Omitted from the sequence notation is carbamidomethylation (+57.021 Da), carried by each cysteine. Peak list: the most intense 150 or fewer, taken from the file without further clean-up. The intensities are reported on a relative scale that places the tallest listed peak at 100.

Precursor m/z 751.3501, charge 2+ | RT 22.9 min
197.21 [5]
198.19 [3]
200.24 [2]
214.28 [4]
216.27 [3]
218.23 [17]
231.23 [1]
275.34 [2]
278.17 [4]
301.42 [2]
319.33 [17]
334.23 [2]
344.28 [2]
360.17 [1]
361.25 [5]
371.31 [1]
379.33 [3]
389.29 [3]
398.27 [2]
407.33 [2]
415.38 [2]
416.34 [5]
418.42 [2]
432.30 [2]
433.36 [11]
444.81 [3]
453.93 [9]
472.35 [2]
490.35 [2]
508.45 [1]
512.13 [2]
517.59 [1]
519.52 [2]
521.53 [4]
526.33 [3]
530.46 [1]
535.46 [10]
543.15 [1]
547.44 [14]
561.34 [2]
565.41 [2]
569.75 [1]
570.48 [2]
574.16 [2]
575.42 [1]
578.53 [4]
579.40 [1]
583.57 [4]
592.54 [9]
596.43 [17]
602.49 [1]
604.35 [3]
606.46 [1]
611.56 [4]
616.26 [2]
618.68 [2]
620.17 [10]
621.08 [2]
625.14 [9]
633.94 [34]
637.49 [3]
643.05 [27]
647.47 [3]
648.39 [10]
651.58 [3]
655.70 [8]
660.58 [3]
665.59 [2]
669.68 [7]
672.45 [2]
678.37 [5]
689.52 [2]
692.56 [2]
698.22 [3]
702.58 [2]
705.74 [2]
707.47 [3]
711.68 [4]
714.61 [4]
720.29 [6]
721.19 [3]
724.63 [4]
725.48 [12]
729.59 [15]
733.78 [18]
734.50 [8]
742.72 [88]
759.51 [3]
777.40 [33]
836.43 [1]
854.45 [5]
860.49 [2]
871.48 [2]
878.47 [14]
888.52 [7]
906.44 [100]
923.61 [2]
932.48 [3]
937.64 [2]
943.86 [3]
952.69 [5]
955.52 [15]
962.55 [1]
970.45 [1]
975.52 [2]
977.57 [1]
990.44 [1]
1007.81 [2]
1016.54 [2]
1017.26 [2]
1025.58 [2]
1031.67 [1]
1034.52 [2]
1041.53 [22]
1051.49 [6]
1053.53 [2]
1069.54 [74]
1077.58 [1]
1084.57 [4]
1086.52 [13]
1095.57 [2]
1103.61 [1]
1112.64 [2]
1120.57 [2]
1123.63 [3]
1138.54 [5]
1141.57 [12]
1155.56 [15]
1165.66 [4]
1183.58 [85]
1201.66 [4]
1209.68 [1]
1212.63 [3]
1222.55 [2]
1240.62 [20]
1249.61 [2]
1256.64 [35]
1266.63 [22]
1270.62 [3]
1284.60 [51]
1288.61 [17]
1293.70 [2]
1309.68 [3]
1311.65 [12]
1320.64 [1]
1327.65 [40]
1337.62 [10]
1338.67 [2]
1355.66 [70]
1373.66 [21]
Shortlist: {"GRFGETEEYNTAK": "99%"}
PTMs: none
Precursor mass error: +0.8 ppm
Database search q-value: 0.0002
Order taken from the database: G1-R2
Fragment ions:
b2-NH3: 197.21
y2-H2O: 200.24
b2: 214.28
y2: 218.23
y3: 319.33
b3: 361.25
y4-H2O: 415.38
y4-NH3: 416.34
y4: 433.36
b8++: 453.93
b9++: 535.46
b5: 547.44
b10++: 592.54
y5: 596.43
b11++: 643.05
b6: 648.39
y6-H2O: 707.47
y6: 725.48
precursor-H2O++: 742.72
b7-H2O: 759.51
b7: 777.40
y7: 854.45
a8: 878.47
b8-H2O: 888.52
b8: 906.44
y8: 955.52
a9: 1041.53
b9-H2O: 1051.49
b9: 1069.54
y9: 1084.57
y10-H2O: 1123.63
y10: 1141.57
a10: 1155.56
b10: 1183.58
a11: 1256.64
b11-H2O: 1266.63
y11-H2O: 1270.62
b11: 1284.60
y11: 1288.61
a12: 1327.65
b12-H2O: 1337.62
b12: 1355.66

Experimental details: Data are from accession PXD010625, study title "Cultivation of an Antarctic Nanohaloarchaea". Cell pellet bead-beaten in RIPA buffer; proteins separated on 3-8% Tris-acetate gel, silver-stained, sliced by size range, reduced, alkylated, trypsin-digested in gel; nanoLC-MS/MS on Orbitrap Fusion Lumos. Conditions of this sample: run type: fraction series; organism: Candidatus Nanohaloarchaeum antarcticus with Halorubrum lacusprofundi (enrichment co-culture); material: cells (whole cell protein extract); extract: SDS-PAGE gel slice, in-gel trypsin digest; fraction: gel slice below 52 kDa. Cleaved with trypsin. Instrument used: Orbitrap Fusion Lumos. The fragment scans are low resolution (about ±0.5 m/z).